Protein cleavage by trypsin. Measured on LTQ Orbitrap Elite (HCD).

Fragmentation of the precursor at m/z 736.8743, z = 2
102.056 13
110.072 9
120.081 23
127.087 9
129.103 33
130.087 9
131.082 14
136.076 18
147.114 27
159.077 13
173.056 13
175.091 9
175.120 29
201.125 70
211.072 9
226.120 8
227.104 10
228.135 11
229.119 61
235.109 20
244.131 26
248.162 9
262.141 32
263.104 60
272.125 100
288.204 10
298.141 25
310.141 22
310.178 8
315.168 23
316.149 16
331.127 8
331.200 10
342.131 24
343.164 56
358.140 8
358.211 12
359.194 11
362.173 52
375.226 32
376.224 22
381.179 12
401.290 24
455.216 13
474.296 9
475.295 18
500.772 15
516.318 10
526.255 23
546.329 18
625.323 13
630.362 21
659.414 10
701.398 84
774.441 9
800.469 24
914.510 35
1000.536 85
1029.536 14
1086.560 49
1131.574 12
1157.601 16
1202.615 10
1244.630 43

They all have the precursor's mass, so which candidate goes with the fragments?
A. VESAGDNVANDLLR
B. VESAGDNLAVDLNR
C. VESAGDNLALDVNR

Pick A, VESAGDNVANDLLR.

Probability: 99%
Assignments:
mz,ion
175.12,y1
288.20,y2
401.29,y3
516.32,y4
630.36,y5
701.40,y6
800.47,y7
914.51,y8
1029.54,y9
1086.56,y10
1157.60,y11
1244.63,y12
229.12,b2
316.15,b3
298.14,b3-18
201.13,a2
331.13,int(SAGD)
358.14,int(AGDN)
102.06,imm. E
Likely co-fragmented peptide: DGVAMPEDIAVQTK, 2+, precursor 737.37. Ions: y1 147.11, b2 173.06, y2 248.16, b3 272.13, b4 343.16, y3 376.22, y5 546.33, y6 659.41, y7 774.44, y9 1000.54, y10 1131.57, y11 1202.62